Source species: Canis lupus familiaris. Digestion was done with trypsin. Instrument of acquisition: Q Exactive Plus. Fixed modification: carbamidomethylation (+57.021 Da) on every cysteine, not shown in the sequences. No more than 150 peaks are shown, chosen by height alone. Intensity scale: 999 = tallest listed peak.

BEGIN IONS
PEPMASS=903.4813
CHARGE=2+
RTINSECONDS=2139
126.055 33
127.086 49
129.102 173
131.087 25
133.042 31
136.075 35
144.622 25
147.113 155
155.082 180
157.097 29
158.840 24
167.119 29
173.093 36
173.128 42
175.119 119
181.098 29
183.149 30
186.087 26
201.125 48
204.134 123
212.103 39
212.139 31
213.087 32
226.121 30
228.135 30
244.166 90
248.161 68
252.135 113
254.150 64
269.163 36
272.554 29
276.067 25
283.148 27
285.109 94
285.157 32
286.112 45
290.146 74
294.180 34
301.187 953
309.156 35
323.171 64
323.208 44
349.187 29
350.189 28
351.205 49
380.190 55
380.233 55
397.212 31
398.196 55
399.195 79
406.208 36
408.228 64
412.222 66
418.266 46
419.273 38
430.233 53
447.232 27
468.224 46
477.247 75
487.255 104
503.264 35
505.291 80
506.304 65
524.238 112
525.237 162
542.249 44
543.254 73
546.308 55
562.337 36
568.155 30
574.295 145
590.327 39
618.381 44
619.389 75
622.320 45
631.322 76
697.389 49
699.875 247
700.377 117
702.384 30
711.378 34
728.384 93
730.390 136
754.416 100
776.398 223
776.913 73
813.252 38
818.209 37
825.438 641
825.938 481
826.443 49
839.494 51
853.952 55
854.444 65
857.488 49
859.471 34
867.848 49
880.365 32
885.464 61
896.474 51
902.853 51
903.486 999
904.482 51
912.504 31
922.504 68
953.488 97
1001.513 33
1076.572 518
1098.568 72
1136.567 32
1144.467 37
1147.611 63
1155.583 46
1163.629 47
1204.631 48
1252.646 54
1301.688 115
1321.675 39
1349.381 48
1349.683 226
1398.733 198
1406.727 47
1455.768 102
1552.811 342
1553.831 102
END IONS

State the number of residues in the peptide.
Peptide length = 21 residues.

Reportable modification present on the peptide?
No.

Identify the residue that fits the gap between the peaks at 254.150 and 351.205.
For a gap of 97.055, the match is proline (P), with residue mass 97.053.

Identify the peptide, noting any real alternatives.
VGPPGPPGAPGPAGPLGEPGK (confidence 0.99)

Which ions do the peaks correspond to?
- internal-GP-CO, 127.09
- a2, 129.10
- y1, 147.11
- internal-GP, 155.08
- b2, 157.10
- y2, 204.13
- internal-PGA, 226.12
- internal-GPP, 252.14
- b3, 254.15
- y3, 301.19
- internal-GPPG, 309.16
- internal-PPGA, 323.17
- a4, 323.21
- internal-PPGP, 349.19
- b4, 351.21
- internal-PGAPG, 380.19
- a5, 380.23
- internal-PLGE, 397.21
- internal-PGPPG, 406.21
- b5, 408.23
- y4-H2O, 412.22
- y4, 430.23
- internal-PGPPGA, 477.25
- y5, 487.26
- internal-PPGPPG, 503.26
- y7, 697.39
- y16²⁺, 699.88
- y16²⁺ isotope, 700.38
- y17²⁺, 728.38
- b9, 730.39
- y8, 754.42
- y18²⁺, 776.91
- y9, 825.44
- y9 isotope, 826.44
- y20²⁺, 853.95
- precursor²⁺, 903.49
- y10, 922.50
- y12, 1076.57
- y13, 1147.61
- y14, 1204.63
- y15, 1301.69
- y16, 1398.73
- y17, 1455.77
- y18, 1552.81

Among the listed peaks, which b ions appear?
b2, b3, b4, b5 and b9.